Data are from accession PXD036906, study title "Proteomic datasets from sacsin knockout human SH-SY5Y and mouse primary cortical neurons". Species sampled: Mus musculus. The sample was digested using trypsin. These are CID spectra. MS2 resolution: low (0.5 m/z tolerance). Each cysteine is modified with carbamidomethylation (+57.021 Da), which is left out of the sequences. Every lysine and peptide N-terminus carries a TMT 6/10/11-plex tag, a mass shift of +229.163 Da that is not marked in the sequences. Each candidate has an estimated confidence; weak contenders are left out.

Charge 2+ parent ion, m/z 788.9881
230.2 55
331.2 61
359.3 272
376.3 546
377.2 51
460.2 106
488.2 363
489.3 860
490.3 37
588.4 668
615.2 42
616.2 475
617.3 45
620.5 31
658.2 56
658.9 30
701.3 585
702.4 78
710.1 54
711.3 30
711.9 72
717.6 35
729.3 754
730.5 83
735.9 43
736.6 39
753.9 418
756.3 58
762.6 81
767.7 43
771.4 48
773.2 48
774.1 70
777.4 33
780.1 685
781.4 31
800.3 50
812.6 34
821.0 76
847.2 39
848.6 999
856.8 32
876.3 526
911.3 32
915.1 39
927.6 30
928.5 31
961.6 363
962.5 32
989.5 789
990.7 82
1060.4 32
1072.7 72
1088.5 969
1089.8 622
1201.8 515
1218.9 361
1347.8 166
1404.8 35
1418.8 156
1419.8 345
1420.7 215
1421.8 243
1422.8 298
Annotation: 376.3 y1 | 489.3 y2 | 588.4 y3 | 701.3 y4 | 848.6 y5 | 961.6 y6 | 1089.8 y7 | 1218.9 y8 | 359.3 b1 | 488.2 b2 | 616.2 b3 | 729.3 b4 | 876.3 b5 | 989.5 b6 | 1088.5 b7 | 1201.8 b8 | 1072.7 y7-NH3 | 331.2 a1 | 460.2 a2 | 780.1 p-H2O²⁺ | 377.2 y1 isotope | 490.3 y2 isotope | 617.3 b3 isotope | 702.4 y4 isotope | 730.5 b4 isotope | 962.5 y6 isotope
Peptide matches:
1. EEQIFLVLK (firm, 99%)
Molecular formula: C69[13C]8H127N13[15N]2O19
Bond coverage: 8 of 8
Protein's organism: Mus musculus
Measured neutral mass: 1575.962 Da